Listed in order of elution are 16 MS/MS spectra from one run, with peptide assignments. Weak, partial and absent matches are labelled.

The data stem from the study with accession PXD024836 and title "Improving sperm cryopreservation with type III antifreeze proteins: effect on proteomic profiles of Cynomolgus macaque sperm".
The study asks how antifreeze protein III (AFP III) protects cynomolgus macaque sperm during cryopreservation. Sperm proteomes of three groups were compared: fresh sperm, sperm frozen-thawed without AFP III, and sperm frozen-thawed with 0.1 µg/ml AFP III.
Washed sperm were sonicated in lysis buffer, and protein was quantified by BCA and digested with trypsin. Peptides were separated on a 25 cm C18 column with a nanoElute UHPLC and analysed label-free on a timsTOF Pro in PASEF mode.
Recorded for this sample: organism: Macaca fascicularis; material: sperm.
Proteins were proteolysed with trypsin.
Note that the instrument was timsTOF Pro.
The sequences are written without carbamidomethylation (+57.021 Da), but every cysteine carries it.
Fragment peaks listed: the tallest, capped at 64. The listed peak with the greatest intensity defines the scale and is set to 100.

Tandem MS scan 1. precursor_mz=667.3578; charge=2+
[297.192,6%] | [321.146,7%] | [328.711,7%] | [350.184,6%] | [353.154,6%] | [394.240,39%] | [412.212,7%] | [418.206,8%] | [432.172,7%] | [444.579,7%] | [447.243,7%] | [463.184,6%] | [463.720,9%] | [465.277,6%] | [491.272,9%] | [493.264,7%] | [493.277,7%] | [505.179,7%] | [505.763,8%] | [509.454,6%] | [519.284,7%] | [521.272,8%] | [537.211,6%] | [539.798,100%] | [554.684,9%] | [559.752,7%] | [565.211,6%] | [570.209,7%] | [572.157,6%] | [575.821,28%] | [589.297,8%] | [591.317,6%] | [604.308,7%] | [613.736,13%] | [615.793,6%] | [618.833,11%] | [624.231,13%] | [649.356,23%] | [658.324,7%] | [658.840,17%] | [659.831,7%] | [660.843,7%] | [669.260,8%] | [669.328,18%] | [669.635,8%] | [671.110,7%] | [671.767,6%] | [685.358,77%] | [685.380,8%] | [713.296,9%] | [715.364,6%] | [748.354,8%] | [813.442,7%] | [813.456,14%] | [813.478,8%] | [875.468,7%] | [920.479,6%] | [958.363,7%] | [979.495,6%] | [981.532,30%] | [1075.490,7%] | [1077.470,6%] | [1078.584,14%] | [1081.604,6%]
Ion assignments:
- int(PPAK), 394.240
- y_9²⁺, 491.272
- b_6, 521.272
- y_10²⁺, 539.798
- y_12²⁺, 618.833
- b_7, 649.356
- prec-NH3²⁺, 658.840
- y_6, 685.358
- y_7, 813.456
- y_9, 981.532
- y_10, 1078.584
Candidates, best first:
#1 PSAPPAKPPSTQR: 0.80
#2 something else: 0.20

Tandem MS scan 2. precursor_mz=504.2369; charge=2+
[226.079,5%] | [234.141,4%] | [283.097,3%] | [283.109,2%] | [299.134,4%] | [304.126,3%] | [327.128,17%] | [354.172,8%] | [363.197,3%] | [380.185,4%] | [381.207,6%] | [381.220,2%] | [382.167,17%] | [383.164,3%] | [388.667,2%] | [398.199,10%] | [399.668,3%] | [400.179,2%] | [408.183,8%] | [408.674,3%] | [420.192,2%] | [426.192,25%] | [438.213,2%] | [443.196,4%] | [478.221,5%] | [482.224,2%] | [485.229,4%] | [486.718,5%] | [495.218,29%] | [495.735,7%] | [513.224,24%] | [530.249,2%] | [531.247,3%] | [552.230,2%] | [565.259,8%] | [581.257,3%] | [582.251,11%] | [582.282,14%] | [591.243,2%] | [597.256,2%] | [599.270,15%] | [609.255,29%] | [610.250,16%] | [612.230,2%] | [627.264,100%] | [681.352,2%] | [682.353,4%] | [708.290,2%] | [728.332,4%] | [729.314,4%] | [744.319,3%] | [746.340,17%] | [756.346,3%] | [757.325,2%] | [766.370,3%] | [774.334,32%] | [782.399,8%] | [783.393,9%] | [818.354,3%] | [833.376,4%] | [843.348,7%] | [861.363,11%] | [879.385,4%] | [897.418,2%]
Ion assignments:
- b_2, 226.079
- y_2, 234.141
- a_3, 299.134
- b_3, 327.128
- y_3-H2O, 363.197
- y_3, 381.207
- a_4, 398.199
- b_4-H2O, 408.183
- b_4, 426.192
- y_4-NH3, 478.221
- a_5, 485.229
- b_5-H2O, 495.218
- b_5, 513.224
- y_5-NH3, 565.259
- y_5, 582.282
- a_6, 599.270
- b_6-H2O, 609.255
- b_6-NH3, 610.250
- b_6, 627.264
- y_6, 681.352
- a_7, 746.340
- b_7, 774.334
- y_7, 782.399
- b_8-H2O, 843.348
- b_8, 861.363
Candidates, best first:
#1 QD[-18.0106]TVSNFSK: 0.75
#2 something else: 0.25

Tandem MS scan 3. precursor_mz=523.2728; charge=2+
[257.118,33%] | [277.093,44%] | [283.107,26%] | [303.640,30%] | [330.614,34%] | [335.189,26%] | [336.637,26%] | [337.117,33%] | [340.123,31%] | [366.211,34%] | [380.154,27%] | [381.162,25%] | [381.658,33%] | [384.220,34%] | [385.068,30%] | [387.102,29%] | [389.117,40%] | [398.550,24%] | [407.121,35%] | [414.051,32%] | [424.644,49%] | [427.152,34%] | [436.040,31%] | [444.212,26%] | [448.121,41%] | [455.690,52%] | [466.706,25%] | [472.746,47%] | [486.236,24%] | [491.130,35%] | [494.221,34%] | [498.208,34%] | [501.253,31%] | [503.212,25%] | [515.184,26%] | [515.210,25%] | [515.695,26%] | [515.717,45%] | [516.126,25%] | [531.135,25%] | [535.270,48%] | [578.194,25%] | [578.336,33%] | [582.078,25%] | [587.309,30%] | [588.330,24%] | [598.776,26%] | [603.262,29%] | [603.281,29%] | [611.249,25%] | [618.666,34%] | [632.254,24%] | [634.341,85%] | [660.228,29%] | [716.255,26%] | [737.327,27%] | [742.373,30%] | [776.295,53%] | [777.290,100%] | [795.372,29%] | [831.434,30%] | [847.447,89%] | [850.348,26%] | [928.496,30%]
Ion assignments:
- y_3, 335.189
- y_5, 535.270
- y_6, 634.341
- y_8, 847.447
Candidates, best first:
#1 TPNVVEATSK: 0.65
#2 something else: 0.35

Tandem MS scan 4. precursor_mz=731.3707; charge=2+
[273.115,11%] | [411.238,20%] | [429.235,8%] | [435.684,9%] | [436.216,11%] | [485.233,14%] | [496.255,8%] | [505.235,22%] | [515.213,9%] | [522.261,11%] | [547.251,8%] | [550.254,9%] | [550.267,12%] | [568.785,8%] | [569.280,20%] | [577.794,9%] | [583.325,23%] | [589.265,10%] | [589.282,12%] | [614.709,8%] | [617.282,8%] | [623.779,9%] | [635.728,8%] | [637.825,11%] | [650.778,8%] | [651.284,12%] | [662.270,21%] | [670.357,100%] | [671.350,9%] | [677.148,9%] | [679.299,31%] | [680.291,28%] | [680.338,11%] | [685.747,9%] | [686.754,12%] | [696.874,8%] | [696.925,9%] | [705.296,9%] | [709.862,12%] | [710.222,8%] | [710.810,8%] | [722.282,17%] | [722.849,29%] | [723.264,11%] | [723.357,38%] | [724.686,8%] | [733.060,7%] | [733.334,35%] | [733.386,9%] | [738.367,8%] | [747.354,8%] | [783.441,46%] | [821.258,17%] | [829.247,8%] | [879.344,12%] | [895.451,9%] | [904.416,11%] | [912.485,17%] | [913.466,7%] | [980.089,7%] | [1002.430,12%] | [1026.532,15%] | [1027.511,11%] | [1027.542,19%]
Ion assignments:
- y_3, 411.238
- b_4, 436.216
- int(QNEI), 485.233
- a_5, 522.261
- b_5, 550.254
- y_10-H2O²⁺, 568.785
- y_10-NH3²⁺, 569.280
- y_10²⁺, 577.794
- y_5, 583.325
- b_6-NH3, 662.270
- y_6, 670.357
- b_6, 679.299
- prec-NH3²⁺, 722.849
- prec-NH3²⁺ 13C, 723.357
- y_7, 783.441
- y_8-NH3, 895.451
- y_8, 912.485
- y_9, 1026.532
- y_9 13C, 1027.542
Candidates, best first:
#1 [-18.0106]-EPVQNEISATHVR: 0.65
#2 something else: 0.35

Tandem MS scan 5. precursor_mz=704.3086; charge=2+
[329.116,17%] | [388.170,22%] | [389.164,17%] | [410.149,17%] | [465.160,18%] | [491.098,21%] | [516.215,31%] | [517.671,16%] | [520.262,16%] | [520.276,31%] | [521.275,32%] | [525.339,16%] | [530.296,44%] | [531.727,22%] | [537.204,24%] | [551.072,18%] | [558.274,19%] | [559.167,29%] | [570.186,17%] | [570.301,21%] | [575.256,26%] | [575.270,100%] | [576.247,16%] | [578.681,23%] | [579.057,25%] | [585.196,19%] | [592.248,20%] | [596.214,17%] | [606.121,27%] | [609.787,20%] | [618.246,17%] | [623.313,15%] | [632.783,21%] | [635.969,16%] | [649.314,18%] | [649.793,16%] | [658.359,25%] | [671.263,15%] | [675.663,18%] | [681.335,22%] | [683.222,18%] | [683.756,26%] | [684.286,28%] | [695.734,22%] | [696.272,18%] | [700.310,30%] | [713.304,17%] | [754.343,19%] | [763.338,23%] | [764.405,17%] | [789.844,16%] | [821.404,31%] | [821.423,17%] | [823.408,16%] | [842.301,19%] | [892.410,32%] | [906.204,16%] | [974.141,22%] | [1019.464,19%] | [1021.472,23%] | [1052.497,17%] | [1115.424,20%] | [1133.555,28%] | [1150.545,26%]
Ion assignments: no ion series assigned
Candidates, best first: no confident match

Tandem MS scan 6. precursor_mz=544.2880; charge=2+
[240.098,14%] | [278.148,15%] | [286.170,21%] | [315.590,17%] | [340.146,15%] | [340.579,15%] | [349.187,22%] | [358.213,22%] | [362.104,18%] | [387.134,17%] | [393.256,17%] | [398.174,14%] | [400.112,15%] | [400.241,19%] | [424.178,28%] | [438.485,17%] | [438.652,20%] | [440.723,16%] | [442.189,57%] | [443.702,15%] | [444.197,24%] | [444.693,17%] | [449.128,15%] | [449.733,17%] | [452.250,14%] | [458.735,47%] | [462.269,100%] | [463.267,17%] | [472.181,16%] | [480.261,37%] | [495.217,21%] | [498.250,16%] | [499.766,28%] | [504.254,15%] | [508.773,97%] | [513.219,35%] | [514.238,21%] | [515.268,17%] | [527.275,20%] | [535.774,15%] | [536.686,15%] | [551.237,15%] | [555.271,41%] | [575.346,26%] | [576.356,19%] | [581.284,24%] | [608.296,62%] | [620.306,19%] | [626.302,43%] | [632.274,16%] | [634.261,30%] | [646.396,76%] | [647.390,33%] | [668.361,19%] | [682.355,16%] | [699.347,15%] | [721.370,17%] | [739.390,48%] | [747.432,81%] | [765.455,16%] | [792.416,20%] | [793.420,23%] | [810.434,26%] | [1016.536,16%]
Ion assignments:
- y_2, 278.148
- y_3, 349.187
- b_5-H2O, 424.178
- b_5, 442.189
- y_4, 462.269
- y_9²⁺, 480.261
- b_6-H2O, 495.217
- y_10-H2O²⁺, 499.766
- y_10²⁺, 508.773
- b_6, 513.219
- prec-NH3²⁺, 535.774
- y_5, 575.346
- b_7-H2O, 608.296
- b_7, 626.302
- y_6, 646.396
- b_8-H2O, 721.370
- b_8, 739.390
- y_7, 747.432
- b_9-H2O, 792.416
- b_9, 810.434
- y_10, 1016.536
Candidates, best first:
#1 AGT[-18.0106]ETAILAMK: 0.55
#2 AGTE[-18.0106]TAILAMK: 0.30

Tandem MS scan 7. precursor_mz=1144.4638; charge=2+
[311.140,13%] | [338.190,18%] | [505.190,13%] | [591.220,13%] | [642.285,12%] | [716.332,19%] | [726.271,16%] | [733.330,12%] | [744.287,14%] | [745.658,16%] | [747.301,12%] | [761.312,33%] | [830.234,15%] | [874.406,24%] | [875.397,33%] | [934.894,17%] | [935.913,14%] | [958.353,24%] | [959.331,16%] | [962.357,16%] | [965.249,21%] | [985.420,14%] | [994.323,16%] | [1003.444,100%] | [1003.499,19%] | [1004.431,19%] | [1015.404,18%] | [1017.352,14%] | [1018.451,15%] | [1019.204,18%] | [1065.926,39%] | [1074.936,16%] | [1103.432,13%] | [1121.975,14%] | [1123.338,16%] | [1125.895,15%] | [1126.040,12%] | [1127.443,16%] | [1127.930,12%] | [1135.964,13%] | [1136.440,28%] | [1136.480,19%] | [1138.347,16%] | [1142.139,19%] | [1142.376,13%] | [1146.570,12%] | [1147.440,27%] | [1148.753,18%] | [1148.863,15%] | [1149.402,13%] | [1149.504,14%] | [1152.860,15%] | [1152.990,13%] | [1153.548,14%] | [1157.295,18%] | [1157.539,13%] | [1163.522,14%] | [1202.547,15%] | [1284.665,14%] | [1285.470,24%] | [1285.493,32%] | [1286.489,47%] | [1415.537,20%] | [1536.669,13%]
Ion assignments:
- b_6, 591.220
- a_8, 733.330
- b_8-NH3, 744.287
- b_8, 761.312
- b_9, 874.406
- y_16²⁺, 934.894
- y_7, 958.353
- b_10, 1003.444
- prec-NH3²⁺, 1135.964
- y_10, 1285.493
- y_10 13C, 1286.489
Candidates, best first:
#1 SATCGNGILEPTEQCDCGYR: 0.55
#2 something else: 0.45

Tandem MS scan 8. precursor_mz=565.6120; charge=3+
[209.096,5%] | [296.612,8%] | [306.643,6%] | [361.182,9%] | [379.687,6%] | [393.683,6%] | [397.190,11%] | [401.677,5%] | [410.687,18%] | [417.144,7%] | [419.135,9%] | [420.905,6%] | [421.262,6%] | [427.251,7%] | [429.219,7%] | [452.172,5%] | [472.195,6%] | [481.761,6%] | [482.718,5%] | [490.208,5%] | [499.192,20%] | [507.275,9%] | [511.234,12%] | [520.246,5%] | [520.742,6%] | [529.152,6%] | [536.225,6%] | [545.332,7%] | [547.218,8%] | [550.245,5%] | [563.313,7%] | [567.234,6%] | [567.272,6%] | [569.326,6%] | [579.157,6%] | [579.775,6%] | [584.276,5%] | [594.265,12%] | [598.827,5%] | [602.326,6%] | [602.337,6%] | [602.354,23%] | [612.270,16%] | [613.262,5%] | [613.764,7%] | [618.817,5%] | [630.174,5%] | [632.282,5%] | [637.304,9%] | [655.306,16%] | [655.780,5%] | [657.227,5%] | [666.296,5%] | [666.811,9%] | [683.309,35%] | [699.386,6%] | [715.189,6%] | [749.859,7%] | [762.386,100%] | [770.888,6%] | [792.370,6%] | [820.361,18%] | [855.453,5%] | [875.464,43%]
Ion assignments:
- b_5²⁺, 306.643
- b_7-H2O²⁺, 401.677
- b_7²⁺, 410.687
- b_4, 499.192
- y_5, 545.332
- a_5, 584.276
- b_5-H2O, 594.265
- y_11²⁺, 598.827
- y_6, 602.354
- b_5, 612.270
- b_6, 683.309
- y_7, 762.386
- a_7, 792.370
- b_7, 820.361
- y_8, 875.464
Candidates, best first:
#1 YDHT[-18.0106]LAHICGGTLVR: 0.50
#2 YD[-18.0106]HTLAHICGGTLVR: 0.35

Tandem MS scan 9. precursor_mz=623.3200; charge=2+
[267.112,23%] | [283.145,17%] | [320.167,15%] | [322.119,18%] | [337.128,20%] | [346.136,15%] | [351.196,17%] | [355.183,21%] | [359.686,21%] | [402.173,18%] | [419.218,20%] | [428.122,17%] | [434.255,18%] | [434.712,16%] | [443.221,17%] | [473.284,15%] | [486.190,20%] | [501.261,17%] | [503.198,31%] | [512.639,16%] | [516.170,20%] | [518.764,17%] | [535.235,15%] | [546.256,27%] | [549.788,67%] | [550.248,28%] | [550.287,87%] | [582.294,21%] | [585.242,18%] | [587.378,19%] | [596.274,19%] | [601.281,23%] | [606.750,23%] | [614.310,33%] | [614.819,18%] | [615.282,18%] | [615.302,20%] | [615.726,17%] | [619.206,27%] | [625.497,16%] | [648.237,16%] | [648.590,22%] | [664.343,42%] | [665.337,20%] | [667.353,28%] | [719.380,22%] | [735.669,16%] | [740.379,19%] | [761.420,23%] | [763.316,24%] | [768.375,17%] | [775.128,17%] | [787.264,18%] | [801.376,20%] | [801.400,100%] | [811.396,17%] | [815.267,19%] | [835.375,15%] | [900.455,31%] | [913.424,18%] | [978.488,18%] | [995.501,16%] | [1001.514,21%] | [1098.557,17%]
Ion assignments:
- y_4, 434.255
- y_9²⁺, 501.261
- y_10²⁺, 549.788
- y_10²⁺ 13C, 550.287
- b_5, 582.294
- prec-H2O²⁺, 614.310
- y_6, 664.343
- b_6-H2O, 665.337
- y_7, 801.400
- b_8, 913.424
- y_9, 1001.514
- y_10, 1098.557
Candidates, best first:
#1 FPTVHTETVSK: 0.99
Molecular formula: C56H88N14O18 | Monoisotopic mass: 1244.6401 Da | Error: -11.8 ppm | Intensity explained: 31% | Backbone bonds with an ion: 6 of 10 | Specificity: one end was not made by the enzyme

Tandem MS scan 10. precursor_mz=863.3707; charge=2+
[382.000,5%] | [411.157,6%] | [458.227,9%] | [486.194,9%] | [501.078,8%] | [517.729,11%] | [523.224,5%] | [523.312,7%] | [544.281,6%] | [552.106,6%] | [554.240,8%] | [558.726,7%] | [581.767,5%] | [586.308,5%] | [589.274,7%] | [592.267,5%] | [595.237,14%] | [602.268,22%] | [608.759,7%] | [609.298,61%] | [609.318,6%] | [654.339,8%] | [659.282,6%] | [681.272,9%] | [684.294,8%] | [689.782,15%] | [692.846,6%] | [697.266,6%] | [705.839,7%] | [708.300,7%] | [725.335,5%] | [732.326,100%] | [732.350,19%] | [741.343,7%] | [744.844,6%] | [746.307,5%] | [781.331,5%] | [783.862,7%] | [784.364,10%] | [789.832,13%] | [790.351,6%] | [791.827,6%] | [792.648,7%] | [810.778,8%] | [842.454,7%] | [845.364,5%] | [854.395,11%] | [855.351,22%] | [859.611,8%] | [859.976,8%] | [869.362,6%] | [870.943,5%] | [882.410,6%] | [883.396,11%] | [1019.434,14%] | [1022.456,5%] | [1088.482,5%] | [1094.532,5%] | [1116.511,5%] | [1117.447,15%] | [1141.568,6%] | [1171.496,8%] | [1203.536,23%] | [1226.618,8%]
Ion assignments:
- int(HSAD), 411.157
- b_4, 523.224
- y_5-NH3, 592.267
- int(PSHSAD), 595.237
- y_11²⁺, 602.268
- y_5, 609.298
- y_13²⁺, 732.326
- b_14-H2O²⁺, 781.331
- y_14²⁺, 789.832
- y_8, 882.410
- y_9, 1019.434
- y_10-H2O, 1088.482
- b_10, 1117.447
- y_11, 1203.536
Candidates, best first:
#1 FDPYPSHSADPYMAK: 0.60
#2 something else: 0.40

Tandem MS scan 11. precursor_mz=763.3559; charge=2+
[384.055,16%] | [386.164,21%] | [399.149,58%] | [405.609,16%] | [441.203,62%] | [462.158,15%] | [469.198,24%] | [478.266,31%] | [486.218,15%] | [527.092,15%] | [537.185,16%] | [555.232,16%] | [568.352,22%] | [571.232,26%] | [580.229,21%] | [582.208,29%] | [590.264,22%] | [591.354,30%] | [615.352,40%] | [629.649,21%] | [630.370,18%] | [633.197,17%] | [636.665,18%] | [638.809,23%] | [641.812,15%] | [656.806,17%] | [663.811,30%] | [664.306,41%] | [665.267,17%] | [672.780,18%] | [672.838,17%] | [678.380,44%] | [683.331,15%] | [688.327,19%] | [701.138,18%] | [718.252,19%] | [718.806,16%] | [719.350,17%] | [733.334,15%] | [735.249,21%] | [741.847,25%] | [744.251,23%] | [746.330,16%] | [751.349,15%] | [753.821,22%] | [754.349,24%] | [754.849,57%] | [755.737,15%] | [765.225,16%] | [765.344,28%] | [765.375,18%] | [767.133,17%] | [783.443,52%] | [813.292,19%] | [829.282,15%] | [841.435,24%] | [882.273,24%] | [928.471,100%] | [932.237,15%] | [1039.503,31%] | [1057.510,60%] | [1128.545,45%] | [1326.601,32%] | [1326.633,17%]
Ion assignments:
- int(D[-18.0106]TAE), 399.149
- a_5, 441.203
- b_5, 469.198
- y_4, 478.266
- b_6-H2O, 580.229
- y_5, 591.354
- y_12²⁺, 663.811
- y_6, 678.380
- prec-H2O²⁺, 754.349
- prec-NH3²⁺, 754.849
- y_7, 841.435
- y_8, 928.471
- y_9-H2O, 1039.503
- y_9, 1057.510
- y_10, 1128.545
- y_12, 1326.633
Candidates, best first:
#1 AQD[-18.0106]TAESYSLISMK: 0.55
#2 AQDT[-18.0106]AESYSLISMK: 0.35

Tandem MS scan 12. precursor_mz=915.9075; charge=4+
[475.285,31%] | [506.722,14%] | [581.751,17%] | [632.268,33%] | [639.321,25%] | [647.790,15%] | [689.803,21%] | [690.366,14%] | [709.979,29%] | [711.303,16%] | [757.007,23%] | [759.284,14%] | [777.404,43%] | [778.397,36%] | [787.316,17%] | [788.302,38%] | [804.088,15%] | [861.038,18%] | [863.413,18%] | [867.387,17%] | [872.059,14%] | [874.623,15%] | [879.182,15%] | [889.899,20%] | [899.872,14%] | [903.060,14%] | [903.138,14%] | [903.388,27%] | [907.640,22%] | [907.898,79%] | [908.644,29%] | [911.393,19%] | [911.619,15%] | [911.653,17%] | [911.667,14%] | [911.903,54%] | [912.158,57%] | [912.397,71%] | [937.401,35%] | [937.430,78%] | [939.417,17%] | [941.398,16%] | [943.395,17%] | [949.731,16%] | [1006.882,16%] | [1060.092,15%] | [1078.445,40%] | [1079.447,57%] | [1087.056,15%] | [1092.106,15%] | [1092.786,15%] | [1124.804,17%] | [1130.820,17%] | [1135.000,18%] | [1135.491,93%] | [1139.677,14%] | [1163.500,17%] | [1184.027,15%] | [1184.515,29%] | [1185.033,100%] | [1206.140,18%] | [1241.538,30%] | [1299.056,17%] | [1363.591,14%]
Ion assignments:
- y_4, 475.285
- b_9²⁺, 506.722
- y_10-NH3²⁺, 581.751
- y_6, 690.366
- b_20³⁺, 757.007
- y_7, 777.404
- b_7, 787.316
- prec-H2O⁴⁺, 911.393
- prec-NH3⁴⁺, 911.667
- y_8, 937.430
- b_19²⁺, 1078.445
- b_20²⁺, 1135.000
- b_21²⁺, 1184.515
- b_22²⁺, 1241.538
Candidates, best first:
#1 CIHSSAMPQN[+0.9840]YQDSLGHEVIVNNQCSTNSLQK: 0.40
#2 CIHSSAMPQNYQ[+0.9840]DSLGHEVIVNNQCSTNSLQK: 0.20
#3 CIHSSAMPQ[+0.9840]NYQDSLGHEVIVNNQCSTNSLQK: 0.05
#4 something else: 0.35

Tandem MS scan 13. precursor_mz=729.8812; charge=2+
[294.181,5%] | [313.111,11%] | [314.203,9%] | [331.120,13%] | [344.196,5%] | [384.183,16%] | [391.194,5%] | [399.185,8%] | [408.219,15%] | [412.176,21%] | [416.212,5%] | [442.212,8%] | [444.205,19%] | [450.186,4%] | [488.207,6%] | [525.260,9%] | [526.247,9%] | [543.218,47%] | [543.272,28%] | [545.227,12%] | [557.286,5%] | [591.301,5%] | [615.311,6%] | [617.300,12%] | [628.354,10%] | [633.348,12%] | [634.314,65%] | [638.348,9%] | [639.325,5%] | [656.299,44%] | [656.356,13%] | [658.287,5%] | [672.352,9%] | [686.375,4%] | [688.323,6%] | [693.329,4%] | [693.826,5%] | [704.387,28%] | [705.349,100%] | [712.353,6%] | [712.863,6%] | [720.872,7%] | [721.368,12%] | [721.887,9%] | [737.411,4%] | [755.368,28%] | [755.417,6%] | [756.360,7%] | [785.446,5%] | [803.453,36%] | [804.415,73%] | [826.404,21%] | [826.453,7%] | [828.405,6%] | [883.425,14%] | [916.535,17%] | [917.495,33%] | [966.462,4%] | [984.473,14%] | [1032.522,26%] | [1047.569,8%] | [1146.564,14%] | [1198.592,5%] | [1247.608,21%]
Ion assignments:
- b_3, 313.111
- int(VMI), 344.196
- a_4, 384.183
- b_4, 412.176
- b_5, 543.218
- y_6, 633.348
- b_6, 656.299
- y_7-H2O, 686.375
- y_7, 704.387
- prec-H2O²⁺, 720.872
- prec-NH3²⁺, 721.368
- b_7, 755.368
- y_8-H2O, 785.446
- y_8, 803.453
- b_8, 826.404
- b_9, 883.425
- y_9, 916.535
- b_10-H2O, 966.462
- b_10, 984.473
- y_10, 1047.569
- b_12, 1198.592
Candidates, best first:
#1 QS[-18.0106]DVMIVAGTLTNK: 0.40
#2 QSD[-18.0106]VMIVAGTLTNK: 0.35
#3 something else: 0.25

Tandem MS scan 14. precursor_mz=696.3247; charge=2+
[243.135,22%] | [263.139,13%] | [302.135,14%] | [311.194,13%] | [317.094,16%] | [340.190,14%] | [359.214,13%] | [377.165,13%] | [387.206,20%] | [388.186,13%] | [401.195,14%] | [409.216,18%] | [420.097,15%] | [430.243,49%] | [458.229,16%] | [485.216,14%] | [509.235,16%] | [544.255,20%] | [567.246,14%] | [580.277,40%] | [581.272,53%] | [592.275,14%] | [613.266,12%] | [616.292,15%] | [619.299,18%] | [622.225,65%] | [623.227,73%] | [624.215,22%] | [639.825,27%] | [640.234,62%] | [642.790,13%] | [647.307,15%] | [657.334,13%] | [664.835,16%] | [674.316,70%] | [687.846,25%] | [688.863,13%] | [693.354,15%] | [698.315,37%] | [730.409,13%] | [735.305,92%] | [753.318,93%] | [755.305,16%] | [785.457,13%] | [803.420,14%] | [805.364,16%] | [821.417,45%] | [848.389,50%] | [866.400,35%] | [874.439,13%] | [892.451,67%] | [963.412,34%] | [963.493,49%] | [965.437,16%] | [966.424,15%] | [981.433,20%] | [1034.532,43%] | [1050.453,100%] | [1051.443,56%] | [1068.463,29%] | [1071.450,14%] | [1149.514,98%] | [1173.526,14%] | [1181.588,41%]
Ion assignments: no ion series assigned
Candidates, best first: no reliable match

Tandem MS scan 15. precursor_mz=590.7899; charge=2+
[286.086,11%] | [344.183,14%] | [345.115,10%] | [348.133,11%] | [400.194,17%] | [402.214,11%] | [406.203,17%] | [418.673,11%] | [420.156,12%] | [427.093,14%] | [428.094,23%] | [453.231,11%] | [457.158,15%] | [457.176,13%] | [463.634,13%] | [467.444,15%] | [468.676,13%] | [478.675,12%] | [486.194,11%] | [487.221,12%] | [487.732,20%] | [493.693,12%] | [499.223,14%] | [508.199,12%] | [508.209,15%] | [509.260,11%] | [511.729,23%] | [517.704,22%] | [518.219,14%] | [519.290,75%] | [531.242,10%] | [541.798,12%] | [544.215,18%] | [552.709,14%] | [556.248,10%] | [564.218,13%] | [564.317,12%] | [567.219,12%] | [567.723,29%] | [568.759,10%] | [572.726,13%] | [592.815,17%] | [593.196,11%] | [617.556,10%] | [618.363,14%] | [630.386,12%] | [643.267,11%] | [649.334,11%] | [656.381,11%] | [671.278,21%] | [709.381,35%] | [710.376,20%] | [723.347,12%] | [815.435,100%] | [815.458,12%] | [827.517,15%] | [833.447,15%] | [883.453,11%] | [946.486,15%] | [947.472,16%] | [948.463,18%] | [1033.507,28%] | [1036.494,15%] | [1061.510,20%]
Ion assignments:
- b_3-H2O, 348.133
- y_5, 519.290
- y_6, 618.363
- y_9, 815.435
- y_10, 946.486
- y_11, 1033.507
Candidates, best first:
#1 FSMGS[-18.0106]AVAGMLK: 0.35
#2 something else: 0.65

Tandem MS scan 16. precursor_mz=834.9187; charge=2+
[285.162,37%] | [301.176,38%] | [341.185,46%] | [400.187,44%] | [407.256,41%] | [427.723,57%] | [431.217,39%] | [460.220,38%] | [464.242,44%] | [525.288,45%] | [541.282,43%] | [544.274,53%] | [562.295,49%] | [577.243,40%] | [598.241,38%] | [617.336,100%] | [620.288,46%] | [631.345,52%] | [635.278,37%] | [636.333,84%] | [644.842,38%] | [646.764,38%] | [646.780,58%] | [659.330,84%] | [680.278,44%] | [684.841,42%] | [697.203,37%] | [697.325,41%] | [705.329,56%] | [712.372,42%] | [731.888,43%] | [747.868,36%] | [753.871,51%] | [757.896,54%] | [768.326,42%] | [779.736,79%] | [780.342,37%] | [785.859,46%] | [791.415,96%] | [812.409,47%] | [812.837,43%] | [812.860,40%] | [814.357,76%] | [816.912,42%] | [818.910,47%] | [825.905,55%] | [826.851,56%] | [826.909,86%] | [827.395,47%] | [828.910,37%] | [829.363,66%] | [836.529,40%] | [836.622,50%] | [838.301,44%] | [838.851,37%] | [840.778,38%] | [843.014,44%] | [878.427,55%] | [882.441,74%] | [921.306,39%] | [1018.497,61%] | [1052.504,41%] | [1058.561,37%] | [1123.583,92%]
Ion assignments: no ion series assigned
Candidates, best first: no reliable match